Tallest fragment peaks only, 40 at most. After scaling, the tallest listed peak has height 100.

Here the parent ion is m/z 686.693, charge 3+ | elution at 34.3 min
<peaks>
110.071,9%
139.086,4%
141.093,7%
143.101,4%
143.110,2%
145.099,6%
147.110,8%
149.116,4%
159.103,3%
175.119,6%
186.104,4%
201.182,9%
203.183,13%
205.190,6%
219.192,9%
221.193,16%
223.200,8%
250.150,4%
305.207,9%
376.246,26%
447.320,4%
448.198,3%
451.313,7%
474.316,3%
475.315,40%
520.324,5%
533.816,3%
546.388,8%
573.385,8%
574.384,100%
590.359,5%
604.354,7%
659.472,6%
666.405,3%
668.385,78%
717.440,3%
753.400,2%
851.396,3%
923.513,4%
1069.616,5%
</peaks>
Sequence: HGLLVPNSTTDQELQHIR
Confidence: possible
Lower-ranked matches: none found
Annotated peaks:
- 175.119: y1
- 666.405: y5
- 923.513: y7
- 520.324: b5
- 110.071: imm H

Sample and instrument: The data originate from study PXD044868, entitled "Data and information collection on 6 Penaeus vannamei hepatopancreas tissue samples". In terms of species, the sample is from Penaeus vannamei. Experimental condition: material: hepatopancreas; treatment: white spot syndrome virus infection; time: 12 h post infection. The enzyme used for digestion was trypsin. Analysis was carried out on Q Exactive HF.